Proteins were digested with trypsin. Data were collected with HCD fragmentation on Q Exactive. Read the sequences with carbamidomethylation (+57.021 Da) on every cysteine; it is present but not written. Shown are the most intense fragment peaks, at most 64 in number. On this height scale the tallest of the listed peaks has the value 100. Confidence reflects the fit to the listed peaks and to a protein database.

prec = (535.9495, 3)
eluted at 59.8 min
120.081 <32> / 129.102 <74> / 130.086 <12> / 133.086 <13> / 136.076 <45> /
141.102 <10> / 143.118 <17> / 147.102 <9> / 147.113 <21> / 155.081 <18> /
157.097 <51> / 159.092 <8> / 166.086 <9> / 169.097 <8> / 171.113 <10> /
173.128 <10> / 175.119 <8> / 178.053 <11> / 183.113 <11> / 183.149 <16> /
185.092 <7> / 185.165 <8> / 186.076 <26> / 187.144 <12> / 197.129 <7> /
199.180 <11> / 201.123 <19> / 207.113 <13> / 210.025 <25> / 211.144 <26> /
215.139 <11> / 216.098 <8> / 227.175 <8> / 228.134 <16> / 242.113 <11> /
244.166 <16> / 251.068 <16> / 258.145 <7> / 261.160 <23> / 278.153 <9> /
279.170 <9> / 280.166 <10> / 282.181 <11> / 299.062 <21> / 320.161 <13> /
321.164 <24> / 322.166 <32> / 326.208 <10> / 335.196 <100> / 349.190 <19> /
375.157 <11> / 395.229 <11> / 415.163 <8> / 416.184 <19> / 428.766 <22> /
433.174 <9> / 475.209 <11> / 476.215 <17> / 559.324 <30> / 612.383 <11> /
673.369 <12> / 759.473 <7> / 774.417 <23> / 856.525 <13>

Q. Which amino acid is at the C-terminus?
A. K = lysine.

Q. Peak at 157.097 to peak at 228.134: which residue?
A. Delta = 71.037; match: alanine (A) (residue mass 71.037).

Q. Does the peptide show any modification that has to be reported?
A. No, there is none to report.

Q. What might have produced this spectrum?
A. GVAPGSSYLTNPIAMK
Posterior probability: 99%
Alternatives: none close

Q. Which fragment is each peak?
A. 147.113 (y1); 278.153 (y2); 349.190 (y3); 559.324 (y5); 280.166 (y5^2+); 673.369 (y6); 774.417 (y7); 157.097 (b2); 228.134 (b3); 130.086 (y1-NH3); 129.102 (a2); 242.113 (int(PGS)); 282.181 (int(PIA)); 136.076 (imm Y)

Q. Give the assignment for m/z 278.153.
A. For m/z 278.153, the assignment is y2: the last 2 residues (MK), charge 1+.